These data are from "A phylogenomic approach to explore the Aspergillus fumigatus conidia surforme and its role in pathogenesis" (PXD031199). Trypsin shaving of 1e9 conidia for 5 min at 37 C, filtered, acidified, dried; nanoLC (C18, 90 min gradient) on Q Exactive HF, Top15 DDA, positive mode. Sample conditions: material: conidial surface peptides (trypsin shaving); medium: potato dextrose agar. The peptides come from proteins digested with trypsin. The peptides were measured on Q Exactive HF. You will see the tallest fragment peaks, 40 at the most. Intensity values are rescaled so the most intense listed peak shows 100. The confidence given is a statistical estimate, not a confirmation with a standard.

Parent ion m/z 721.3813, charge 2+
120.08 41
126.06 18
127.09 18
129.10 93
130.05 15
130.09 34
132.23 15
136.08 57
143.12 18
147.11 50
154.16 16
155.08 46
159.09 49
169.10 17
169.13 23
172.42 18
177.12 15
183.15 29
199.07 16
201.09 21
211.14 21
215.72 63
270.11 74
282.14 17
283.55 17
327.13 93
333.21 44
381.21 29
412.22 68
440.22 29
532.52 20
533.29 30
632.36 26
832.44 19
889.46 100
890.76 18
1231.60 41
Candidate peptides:
  IPGDGIGAEVAESVK: 99%
PTMs: none | Formula: C62H104N16O23 | Error: +1.4 ppm | Intensity explained: 57% | Cleavages seen: 8 of 14 | Termini: one end was not made by the enzyme | Order not fixed by the main ion series: I1-P2, G3-G5, A8-E9, A11-E12, S13-V14
Assigned peaks: 129.10 y1-H2O, 130.09 y1-NH3, 147.11 y1, 183.15 a2, 211.14 b2, 270.11 int. PGD, 327.13 int. PGDG, 333.21 y3, 412.22 a5, 440.22 b5, 533.29 y5, 632.36 y6, 832.44 y8, 889.46 y9, 1231.60 y13